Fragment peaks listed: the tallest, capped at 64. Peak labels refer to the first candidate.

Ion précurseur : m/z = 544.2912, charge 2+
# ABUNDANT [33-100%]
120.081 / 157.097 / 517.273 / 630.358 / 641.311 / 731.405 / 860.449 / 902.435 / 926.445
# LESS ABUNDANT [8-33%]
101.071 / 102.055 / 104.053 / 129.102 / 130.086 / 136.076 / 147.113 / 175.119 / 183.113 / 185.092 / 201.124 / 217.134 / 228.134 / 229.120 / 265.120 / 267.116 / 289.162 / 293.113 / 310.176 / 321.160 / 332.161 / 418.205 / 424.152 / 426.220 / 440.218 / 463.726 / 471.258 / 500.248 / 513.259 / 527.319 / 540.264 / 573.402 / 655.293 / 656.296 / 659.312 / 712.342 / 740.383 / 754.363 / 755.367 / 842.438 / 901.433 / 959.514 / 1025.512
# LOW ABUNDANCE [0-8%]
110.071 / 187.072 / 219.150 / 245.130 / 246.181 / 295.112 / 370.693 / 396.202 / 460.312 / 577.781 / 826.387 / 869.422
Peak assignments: 101.071 -> a2, 102.055 -> imm E, 175.119 -> y1, 228.134 -> b3, 289.162 -> y2, 418.205 -> y3, 440.218 -> b5-H2O, 471.258 -> y8-H2O++, 500.248 -> y4-NH3, 517.273 -> y4, 630.358 -> y5, 731.405 -> y6, 842.438 -> y7-H2O, 860.449 -> y7, 959.514 -> y8
Best hit: GAVETIVENR [high, 99%]
PTMs: none | Elemental formula: C45H78N14O17 | Calculated mass: 1086.5669 Da | Error: +0.8 ppm | Stretches of unproven order: G1-A2
Probable second peptide in the scan: SPMYEVGEVTNNHR, 3+, precursor 544.92. Ions: 185.092 -> b2, 426.220 -> y3, 540.264 -> y4, 641.311 -> y5, 740.383 -> y6, 869.422 -> y7, 926.445 -> y8, 1025.512 -> y9

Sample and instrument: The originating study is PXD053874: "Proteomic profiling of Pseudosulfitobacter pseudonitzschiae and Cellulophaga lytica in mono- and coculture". Organisms in this study: Cellulophaga lytica and Pseudosulfitobacter pseudonitzschiae. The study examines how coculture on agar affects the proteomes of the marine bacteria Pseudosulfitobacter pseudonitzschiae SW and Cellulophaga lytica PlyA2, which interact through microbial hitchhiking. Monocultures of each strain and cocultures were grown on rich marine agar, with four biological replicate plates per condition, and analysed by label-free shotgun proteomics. Conditions of this sample: material: cells from agar colonies; medium: RMAR agar (1.2% agar). Cleavage enzyme: trypsin. Instrument = Orbitrap Exploris 480; fragmentation = HCD.